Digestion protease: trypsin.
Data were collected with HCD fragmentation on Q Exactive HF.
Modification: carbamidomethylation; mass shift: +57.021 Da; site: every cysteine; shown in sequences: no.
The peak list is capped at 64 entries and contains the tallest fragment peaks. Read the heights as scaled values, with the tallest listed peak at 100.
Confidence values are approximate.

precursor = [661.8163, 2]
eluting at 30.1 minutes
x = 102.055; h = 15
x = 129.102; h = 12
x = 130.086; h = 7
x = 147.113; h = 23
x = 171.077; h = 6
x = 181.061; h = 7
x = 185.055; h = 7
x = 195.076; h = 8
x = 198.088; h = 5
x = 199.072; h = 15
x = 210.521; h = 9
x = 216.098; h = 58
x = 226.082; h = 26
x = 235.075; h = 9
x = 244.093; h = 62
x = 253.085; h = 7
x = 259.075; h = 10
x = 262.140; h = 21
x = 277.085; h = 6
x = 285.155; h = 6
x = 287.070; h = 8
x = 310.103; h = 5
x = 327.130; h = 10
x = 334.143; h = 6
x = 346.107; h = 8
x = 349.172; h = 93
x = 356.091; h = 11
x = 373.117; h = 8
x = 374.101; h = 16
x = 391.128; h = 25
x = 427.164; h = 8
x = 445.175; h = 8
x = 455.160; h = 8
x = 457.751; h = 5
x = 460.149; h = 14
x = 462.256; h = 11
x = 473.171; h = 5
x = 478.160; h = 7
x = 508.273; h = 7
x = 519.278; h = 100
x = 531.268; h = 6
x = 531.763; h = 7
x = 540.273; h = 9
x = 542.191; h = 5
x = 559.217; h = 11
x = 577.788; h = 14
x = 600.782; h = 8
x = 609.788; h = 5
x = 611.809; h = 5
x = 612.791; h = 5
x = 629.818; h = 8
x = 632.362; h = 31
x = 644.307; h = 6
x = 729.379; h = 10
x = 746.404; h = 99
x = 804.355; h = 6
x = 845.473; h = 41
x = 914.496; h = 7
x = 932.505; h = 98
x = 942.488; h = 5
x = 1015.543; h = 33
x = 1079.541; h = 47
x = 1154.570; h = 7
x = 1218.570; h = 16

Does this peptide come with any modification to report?
Yes. Reportable: oxidation on M3.

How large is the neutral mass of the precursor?
1321.618 Da [(m/z − 1.00728) × 2].

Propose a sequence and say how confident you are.
NEM[Oxidation]SVNIGISDK 99%

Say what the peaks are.
102.06 imm E | 129.10 y(1)-H2O | 130.09 y(1)-NH3 | 147.11 y(1) | 216.10 a(2) | 226.08 b(2)-H2O | 235.08 M[Oxidation]S internal | 244.09 b(2) | 259.08 EM[Oxidation]-H2O internal | 262.14 y(2) | 277.09 EM[Oxidation] internal | 285.16 NIG internal | 327.13 b(3)-CH4SO | 334.14 M[Oxidation]SV internal | 349.17 y(3) | 373.12 b(3)-H2O | 374.10 b(3)-NH3 | 391.13 b(3) | 457.75 y(9)-H2O++ | 460.15 b(4)-H2O | 462.26 y(4) | 478.16 b(4) | 508.27 y(10)-CH4SO++ | 519.28 y(5) | 531.27 y(10)-H2O++ | 531.76 y(10)-NH3++ | 540.27 y(10)++ | 559.22 b(5)-H2O | 629.82 p-CH4SO++ | 632.36 y(6) | 729.38 y(7)-NH3 | 746.40 y(7) | 804.36 b(7) | 845.47 y(8) | 914.50 y(9)-H2O | 932.51 y(9) | 1015.54 y(10)-CH4SO | 1079.54 y(10)

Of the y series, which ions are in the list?
y1, y2, y3, y4, y5, y6, y7, y8, y9 and y10.

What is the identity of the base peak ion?
Ion: y(5). m/z: 519.278. Corresponds to the last 5 residues (GISDK), charge 1+.

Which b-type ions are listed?
b2, b3, b4 and b7.

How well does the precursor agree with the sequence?
Calculation gives m/z 661.8165, hence an error of -0.3 ppm.